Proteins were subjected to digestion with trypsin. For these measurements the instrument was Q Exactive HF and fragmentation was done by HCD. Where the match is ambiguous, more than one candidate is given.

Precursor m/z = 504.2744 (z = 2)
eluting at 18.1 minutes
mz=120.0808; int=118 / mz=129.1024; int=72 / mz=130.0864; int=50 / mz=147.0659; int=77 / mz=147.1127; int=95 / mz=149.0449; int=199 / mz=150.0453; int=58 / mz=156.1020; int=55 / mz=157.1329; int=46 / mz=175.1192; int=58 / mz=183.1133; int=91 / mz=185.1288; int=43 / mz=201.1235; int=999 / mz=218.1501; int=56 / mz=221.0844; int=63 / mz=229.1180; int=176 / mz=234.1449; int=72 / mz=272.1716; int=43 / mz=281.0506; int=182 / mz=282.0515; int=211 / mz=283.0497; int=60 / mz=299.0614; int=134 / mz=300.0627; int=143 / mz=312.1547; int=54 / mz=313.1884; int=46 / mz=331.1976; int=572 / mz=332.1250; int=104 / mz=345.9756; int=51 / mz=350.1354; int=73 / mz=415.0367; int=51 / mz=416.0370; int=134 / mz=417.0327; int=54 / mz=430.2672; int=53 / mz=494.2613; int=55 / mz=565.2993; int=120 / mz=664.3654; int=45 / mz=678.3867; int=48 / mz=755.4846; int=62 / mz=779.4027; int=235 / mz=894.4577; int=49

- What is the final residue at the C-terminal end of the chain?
  Lysine, written K.

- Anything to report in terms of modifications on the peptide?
  Negative.

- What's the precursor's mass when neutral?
  Using (m/z − 1.00728) × 2, the mass is 1006.534 Da.

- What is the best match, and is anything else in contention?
  LDTLAFEAK (firm, 99%)

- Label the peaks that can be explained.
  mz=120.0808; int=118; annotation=immonium F / mz=129.1024; int=72; annotation=y1-H2O / mz=130.0864; int=50; annotation=y1-NH3 / mz=147.0659; int=77; annotation=none / mz=147.1127; int=95; annotation=y1 / mz=149.0449; int=199; annotation=none / mz=150.0453; int=58; annotation=none / mz=156.1020; int=55; annotation=none / mz=157.1329; int=46; annotation=none / mz=175.1192; int=58; annotation=none / mz=183.1133; int=91; annotation=none / mz=185.1288; int=43; annotation=none / mz=201.1235; int=999; annotation=a2 / mz=218.1501; int=56; annotation=y2 / mz=221.0844; int=63; annotation=none / mz=229.1180; int=176; annotation=b2 / mz=234.1449; int=72; annotation=none / mz=272.1716; int=43; annotation=none / mz=281.0506; int=182; annotation=none / mz=282.0515; int=211; annotation=none / mz=283.0497; int=60; annotation=none / mz=299.0614; int=134; annotation=none / mz=300.0627; int=143; annotation=none / mz=312.1547; int=54; annotation=b3-H2O / mz=313.1884; int=46; annotation=none / mz=331.1976; int=572; annotation=none / mz=332.1250; int=104; annotation=none / mz=345.9756; int=51; annotation=none / mz=350.1354; int=73; annotation=none / mz=415.0367; int=51; annotation=none / mz=416.0370; int=134; annotation=none / mz=417.0327; int=54; annotation=none / mz=430.2672; int=53; annotation=none / mz=494.2613; int=55; annotation=y4 / mz=565.2993; int=120; annotation=y5 / mz=664.3654; int=45; annotation=none / mz=678.3867; int=48; annotation=y6 / mz=755.4846; int=62; annotation=none / mz=779.4027; int=235; annotation=none / mz=894.4577; int=49; annotation=y8

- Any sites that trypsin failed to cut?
  No.

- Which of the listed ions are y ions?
  y1, y2, y4, y5, y6 and y8.